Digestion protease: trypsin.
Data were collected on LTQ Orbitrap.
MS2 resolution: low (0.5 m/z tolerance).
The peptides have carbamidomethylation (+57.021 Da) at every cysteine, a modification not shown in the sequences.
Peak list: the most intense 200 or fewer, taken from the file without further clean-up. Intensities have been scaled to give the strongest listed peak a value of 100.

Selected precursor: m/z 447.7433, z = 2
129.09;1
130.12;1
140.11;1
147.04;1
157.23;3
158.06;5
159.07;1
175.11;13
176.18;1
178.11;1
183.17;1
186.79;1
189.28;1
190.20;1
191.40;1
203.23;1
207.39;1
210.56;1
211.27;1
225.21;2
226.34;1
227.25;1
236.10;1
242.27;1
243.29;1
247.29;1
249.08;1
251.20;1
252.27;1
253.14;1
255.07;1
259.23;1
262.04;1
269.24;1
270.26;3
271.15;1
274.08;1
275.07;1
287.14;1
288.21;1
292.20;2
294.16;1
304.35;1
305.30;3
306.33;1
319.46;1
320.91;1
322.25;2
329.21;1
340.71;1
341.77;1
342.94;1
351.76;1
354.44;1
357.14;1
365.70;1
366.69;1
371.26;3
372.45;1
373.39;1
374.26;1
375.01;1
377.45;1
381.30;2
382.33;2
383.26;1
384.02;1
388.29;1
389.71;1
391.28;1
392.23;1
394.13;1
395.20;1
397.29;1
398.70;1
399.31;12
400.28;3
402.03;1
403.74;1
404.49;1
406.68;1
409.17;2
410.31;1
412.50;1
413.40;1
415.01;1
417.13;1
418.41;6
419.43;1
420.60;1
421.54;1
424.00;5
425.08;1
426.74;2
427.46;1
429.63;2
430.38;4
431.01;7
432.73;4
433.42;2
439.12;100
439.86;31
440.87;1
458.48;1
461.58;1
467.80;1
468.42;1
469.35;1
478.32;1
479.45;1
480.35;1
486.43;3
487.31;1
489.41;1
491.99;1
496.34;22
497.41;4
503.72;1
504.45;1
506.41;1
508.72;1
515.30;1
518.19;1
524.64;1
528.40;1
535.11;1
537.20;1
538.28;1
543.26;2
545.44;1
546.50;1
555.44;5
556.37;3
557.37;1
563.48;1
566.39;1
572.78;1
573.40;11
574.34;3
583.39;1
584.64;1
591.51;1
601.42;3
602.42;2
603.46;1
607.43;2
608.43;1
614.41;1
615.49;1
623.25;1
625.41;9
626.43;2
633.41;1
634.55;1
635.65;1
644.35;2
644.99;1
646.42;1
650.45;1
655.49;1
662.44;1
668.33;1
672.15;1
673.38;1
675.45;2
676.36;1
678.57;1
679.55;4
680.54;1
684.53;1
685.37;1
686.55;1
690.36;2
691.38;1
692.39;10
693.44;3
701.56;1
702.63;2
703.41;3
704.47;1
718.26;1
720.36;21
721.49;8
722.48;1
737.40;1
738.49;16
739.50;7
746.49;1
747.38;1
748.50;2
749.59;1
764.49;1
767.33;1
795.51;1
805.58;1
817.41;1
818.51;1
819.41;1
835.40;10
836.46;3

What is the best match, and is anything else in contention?
RLESSFR
Posterior probability: 0.99

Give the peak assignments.
ion	m/z
y1	175.11
y4	496.34
y5	625.41
y6	738.49
b2	270.26
b3	399.31
b4	486.43
b5	573.40
b6	720.36
y1-H2O	157.23
y2-NH3	305.30
y5-H2O	607.43
b3-H2O	381.30
b3-NH3	382.33
b5-H2O	555.44
b6-NH3	703.41
a3	371.26
a6	692.39
parent-H2O++	439.12
b3 isotope	400.28
b4 isotope	487.31
y4 isotope	497.41
b5 isotope	574.34
y5-H2O isotope	608.43
y5 isotope	626.43
b6-NH3 isotope	704.47
b6 isotope	721.49
y6 isotope	739.50

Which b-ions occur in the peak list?
b2, b3, b4, b5 and b6.

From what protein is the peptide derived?
SH3 domain-containing protein (OJ1012B02.16, Q84QA5), residues 455 to 461; the same sequence is also encoded elsewhere (other genes: 3).